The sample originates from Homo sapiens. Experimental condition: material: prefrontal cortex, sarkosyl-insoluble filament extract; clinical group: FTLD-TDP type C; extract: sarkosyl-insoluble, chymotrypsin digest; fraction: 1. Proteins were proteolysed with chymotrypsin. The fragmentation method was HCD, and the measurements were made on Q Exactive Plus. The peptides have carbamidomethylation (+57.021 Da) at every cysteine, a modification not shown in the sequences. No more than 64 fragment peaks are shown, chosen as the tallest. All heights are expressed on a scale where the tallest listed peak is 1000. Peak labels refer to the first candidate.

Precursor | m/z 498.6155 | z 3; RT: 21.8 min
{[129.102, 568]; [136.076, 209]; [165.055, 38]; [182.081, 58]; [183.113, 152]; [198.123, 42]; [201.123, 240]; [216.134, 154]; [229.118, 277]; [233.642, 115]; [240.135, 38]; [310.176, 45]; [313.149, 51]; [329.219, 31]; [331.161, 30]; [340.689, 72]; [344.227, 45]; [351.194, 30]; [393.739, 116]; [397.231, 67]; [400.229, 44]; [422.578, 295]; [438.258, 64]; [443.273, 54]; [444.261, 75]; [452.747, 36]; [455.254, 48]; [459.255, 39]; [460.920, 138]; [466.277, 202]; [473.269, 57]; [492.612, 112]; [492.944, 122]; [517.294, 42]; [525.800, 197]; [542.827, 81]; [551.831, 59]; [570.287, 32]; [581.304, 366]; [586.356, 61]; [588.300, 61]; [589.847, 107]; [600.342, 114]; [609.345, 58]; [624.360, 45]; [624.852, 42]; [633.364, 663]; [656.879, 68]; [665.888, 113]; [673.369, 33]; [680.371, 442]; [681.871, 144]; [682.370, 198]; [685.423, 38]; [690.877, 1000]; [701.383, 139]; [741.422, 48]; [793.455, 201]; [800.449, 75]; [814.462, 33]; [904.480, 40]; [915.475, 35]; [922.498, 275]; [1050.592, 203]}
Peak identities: 182.08 (y1 +Y), 310.18 (y2 +K), 466.28 (y3 +R), 233.64 (y3²⁺), 581.30 (y4 +D), 680.37 (y5 +V), 340.69 (y5²⁺), 793.46 (y6 +I), 397.23 (y6²⁺), 922.50 (y7 +E), 1050.59 (y8 +K), 525.80 (y8²⁺), 589.85 (y9²⁺ +K), 633.36 (y10²⁺ +S), 422.58 (y10³⁺), 690.88 (y11²⁺ +N(+0.98)), 460.92 (y11³⁺), 229.12 (b2 +LN(+0.98)), 701.38 (b6), 351.19 (b6²⁺), 814.46 (b7 +I), 656.88 (b11²⁺), 904.48 (y7-H2O), 452.75 (y7-H2O²⁺), 624.36 (y10-H2O²⁺), 624.85 (y10-NH3²⁺), 681.87 (y11-H2O²⁺), 682.37 (y11-NH3²⁺), 201.12 (a2), 492.61 (precursor-H2O³⁺), 492.94 (precursor-NH3³⁺), 198.12 (int. SK-H2O), 216.13 (int. SK), 313.15 (int. N(+0.98)SK-H2O), 331.16 (int. N(+0.98)SK), 344.23 (int. SKK), 400.23 (int. DRK), 459.26 (int. N(+0.98)SKK), 473.27 (int. SKKE), 136.08 (imm(Y))
Interpretation: LN(+0.98)SKKEIVDRKY, 99%
PTMs: deamidation on N2
Molecular formula: C66H112N18O21
Calculated mass: 1492.8249 Da
Error: -0.2 ppm
Explained intensity: 77%
Bond coverage: 11 of 11
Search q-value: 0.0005
From protein: Myelin-associated oligodendrocyte basic protein (MOBP, Q13875)
Position in protein: 33-44
Organism: Homo sapiens
Measured neutral mass: 1492.825 Da
Order not shown by the fragments: none